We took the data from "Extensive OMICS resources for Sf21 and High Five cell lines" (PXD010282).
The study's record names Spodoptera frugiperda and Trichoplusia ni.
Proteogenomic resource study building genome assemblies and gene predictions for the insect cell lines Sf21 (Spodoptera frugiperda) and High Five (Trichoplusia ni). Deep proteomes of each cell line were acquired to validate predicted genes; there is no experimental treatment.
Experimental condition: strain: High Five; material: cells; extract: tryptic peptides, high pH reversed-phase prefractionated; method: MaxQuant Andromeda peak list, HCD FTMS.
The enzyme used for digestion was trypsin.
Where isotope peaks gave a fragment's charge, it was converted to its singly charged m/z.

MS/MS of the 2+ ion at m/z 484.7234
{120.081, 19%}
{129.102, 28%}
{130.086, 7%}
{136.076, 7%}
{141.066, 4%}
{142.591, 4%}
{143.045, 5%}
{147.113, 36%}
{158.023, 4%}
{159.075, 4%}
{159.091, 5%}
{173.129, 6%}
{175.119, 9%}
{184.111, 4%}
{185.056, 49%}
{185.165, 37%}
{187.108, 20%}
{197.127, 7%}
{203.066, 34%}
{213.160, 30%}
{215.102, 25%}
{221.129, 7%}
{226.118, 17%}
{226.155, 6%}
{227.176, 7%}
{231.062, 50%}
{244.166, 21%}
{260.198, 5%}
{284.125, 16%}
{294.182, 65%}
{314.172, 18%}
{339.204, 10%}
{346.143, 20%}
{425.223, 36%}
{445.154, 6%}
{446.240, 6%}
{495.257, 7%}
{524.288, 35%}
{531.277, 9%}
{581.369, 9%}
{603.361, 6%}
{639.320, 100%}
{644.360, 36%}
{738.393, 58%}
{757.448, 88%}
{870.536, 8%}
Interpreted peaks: {"y1": 147.11, "y2": 294.18, "y3": 425.22, "y4": 524.29, "y5": 639.32, "y6": 738.39, "b2": 231.06, "b4": 445.15, "y1-H2O": 129.10, "y1-NH3": 130.09, "a2": 203.07, "internal DV-CO": 187.11, "internal DV": 215.10, "internal VDV": 314.17, "internal DVM": 346.14, "imm F": 120.08}
Peptide: DDVDVMFK
Estimated probability: 99%
Modifications: none; Elemental formula: C42H65N9O15S; Matched intensity: 56%; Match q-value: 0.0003; Measured neutral mass: 967.432 Da; Order not shown by the fragments: none